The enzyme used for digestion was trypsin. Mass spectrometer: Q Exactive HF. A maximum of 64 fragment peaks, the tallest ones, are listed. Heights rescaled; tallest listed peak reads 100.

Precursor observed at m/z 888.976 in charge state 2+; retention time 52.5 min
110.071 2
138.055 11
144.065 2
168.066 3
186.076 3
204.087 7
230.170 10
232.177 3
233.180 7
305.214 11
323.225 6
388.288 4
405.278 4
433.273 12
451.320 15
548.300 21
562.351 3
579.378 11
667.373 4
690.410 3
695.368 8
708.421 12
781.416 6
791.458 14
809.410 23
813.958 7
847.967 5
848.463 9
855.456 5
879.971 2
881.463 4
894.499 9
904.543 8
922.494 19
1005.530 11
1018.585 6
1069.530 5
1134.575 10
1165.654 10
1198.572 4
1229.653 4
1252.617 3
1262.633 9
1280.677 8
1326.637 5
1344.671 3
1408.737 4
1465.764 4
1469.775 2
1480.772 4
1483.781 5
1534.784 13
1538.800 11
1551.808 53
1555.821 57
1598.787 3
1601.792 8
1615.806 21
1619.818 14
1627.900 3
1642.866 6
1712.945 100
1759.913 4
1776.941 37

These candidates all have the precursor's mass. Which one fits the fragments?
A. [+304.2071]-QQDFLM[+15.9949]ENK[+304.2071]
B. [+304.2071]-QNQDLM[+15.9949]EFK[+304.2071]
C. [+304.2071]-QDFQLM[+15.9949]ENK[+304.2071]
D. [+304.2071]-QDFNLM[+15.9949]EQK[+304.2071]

D, peptide [+304.2071]-QDFNLM[+15.9949]EQK[+304.2071].

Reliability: very strong, 99%
Matched peaks:
- 1776.941: precursor
- 809.410: b4
- 548.300: b2
- 922.494: b5
- 451.320: y1
- 791.458: y4-64
- 433.273: b1
- 708.421: y3
- 1005.530: b6-64
- 305.214: whole tag
- 579.378: y2
- 1134.575: b7-64
- 1165.654: y7-64
- 1262.633: b8-64
- 894.499: a5
- 1280.677: y8-64
- 695.368: b3
- 904.543: y5-64
- 1018.585: y6-64
- 781.416: a4
- 1326.637: b8
- 1069.530: b6
- 855.456: y4
- 1229.653: y7
- 667.373: a3
- 405.278: a1
- 1198.572: b7
- 1344.671: y8
- 690.410: y3-18
- 562.351: y2-17
- 879.971: precursor-18^2+